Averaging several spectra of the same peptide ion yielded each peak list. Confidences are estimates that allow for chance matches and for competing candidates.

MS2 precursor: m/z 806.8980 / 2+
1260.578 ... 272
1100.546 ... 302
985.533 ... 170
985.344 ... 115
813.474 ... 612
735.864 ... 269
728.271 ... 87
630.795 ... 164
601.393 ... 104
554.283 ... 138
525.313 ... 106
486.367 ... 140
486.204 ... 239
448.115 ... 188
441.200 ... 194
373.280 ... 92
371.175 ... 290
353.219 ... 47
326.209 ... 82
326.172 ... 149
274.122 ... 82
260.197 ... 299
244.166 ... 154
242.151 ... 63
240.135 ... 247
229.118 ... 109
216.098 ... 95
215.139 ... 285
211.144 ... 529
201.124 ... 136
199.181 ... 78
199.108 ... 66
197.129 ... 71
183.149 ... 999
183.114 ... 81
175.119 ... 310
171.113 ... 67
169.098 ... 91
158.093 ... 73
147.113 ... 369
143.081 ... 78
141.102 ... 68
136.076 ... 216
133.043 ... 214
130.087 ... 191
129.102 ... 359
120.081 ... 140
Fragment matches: 147.113 = y_1 +K, 260.197 = y_2 +L, 373.280 = y_3 +I, 486.367 = y_4 +L, 601.393 = y_5 +D, 813.474 = y_7 +PD, 985.533 = y_9 +GD, 1100.546 = y_10 +N[Deamidated], 1260.578 = y_11 +C[Carbamidomethyl], 630.795 = y_11++, 735.864 = y_13++ +PL, 143.081 = b_2 +AA, 240.135 = b_3 +P, 353.219 = b_4 +L, 129.102 = y_1-H2O, 130.087 = y_1-NH3, 371.175 = int. PLC[Carbamidomethyl], 441.200 = int. PDDL, 448.115 = int. C[Carbamidomethyl]N[Deamidated]GD, 486.204 = int. PLC[Carbamidomethyl]N[Deamidated], 554.283 = int. PDDLI, 133.043 = imm. C(cam)
Hits:
- AAPLC[Carbamidomethyl]N[Deamidated]GDPDDLILK: 99%
PTMs: carbamidomethylation on C5 and deamidation on N6 | Formula: C69H113N17O25S | Intensity explained: 54% | Bond coverage: 11 of 14 | Species: Escherichia coli | Residues whose order the peaks leave open: G7-D8, P9-D10

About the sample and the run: The sample under study is from Escherichia coli. Acquired with HCD fragmentation.